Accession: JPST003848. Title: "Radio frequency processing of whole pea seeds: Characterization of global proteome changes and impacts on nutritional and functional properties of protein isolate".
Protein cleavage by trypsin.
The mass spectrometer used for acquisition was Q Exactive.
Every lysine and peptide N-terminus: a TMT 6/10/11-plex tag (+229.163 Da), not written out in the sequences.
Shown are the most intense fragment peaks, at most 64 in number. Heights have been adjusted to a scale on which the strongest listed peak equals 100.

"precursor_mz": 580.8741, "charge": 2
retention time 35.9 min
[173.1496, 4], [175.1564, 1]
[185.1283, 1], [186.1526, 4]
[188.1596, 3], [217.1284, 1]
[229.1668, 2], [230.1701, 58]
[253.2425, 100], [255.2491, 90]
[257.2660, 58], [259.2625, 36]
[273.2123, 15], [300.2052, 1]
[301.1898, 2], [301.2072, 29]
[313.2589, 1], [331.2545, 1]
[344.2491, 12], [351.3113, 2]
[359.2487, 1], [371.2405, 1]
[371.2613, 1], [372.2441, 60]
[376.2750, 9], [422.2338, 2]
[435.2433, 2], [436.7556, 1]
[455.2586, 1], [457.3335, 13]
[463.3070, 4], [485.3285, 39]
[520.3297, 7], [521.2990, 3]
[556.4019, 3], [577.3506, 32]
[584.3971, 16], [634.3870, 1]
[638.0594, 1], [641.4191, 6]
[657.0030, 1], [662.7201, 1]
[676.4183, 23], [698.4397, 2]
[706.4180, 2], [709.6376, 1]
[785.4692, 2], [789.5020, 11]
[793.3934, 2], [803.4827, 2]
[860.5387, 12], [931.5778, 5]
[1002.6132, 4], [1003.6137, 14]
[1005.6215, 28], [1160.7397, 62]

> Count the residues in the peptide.
Its length is 8 residues.

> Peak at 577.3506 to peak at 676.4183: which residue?
The spacing of 99.0677 matches valine (V), whose residue mass is 99.0684.

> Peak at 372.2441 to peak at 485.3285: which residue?
Gap of 113.0844 observed, consistent with residue mass 113.0841 for leucine or isoleucine (L/I).

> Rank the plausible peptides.
  AAIVGGSK	0.99

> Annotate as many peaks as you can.
230.1701  cleaved tag
273.2123  a1
301.2072  b1
344.2491  a2
359.2487  y1-17
372.2441  b2
376.2750  y1
457.3335  a3
463.3070  y2
485.3285  b3
520.3297  y3
556.4019  a4
577.3506  y4
584.3971  b4
641.4191  b5
676.4183  y5
698.4397  b6
785.4692  b7
789.5020  y6
860.5387  y7
1160.7397  p

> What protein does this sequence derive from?
phosphoglycerate kinase (KIW84_056895, A0A9D5AHE7, Pisum sativum), residues 428 to 435 (shared; other genes: 3).

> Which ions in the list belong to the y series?
y1, y2, y3, y4, y5, y6 and y7.

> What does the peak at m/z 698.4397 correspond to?
Peak at m/z 698.4397, assigned b6: the first 6 residues (AAIVGG), charge 1+.